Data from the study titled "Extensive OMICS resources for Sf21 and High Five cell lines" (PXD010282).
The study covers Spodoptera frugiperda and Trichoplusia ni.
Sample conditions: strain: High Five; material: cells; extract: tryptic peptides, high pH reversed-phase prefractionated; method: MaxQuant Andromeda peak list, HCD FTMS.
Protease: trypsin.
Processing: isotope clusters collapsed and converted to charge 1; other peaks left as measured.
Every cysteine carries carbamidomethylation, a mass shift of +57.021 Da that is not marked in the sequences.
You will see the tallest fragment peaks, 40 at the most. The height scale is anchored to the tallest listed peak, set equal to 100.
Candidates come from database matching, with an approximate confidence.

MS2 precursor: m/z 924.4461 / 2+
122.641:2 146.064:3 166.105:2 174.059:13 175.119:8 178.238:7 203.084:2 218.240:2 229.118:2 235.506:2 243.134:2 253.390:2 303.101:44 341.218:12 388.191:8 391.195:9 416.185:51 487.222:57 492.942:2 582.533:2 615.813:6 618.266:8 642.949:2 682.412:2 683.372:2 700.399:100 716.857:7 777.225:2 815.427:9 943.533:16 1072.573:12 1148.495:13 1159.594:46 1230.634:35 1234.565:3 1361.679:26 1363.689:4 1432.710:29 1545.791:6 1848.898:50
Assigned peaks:
| m/z | ion |
|---|---|
| 175.119 | y1 +R |
| 391.195 | y3 +SE |
| 700.399 | y6 +PLV |
| 815.427 | y7 +D |
| 1072.573 | y9 +EK |
| 1159.594 | y10 +S |
| 1230.634 | y11 +A |
| 1361.679 | y12 +M |
| 1432.710 | y13 +A |
| 716.857 | y13²⁺ |
| 1545.791 | y14 +L |
| 174.059 | b1 +(ac)-M |
| 303.101 | b2 +E |
| 416.185 | b3 +L |
| 487.222 | b4 +A |
| 618.266 | b5 +M |
| 1148.495 | b10 |
| 683.372 | y6-NH3 |
| 146.064 | a1 |
| 388.191 | a3 |
| 203.084 | int(AM) |
| 243.134 | int(EL) |
Best hit: (ac)-MELAMASEKDPLVSER [99%]
Formula: C77H130N20O28S2; Precursor mass error: -1.5 ppm; Explained intensity: 81%; Backbone bonds with an ion: 11 of 15; Protein match: Anaphase-promoting complex subunit 10 (LOC113508381, A0A7E5X1W0); Protein's organism: Trichoplusia ni